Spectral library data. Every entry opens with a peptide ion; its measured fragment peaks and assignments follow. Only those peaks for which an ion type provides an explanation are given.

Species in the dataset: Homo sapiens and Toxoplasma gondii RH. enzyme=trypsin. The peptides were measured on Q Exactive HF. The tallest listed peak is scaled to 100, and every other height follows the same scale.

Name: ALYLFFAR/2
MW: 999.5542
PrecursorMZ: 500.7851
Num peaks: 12
120.081 11 imm F
136.076 11 imm Y
157.134 5 a2
175.119 8 y1
185.128 3 b2
348.191 4 b3
376.198 4 y3-NH3
393.226 6 y3
523.272 5 y4-NH3
540.293 45 y4
653.377 47 y5
816.439 100 y6
ID confidence: 0.99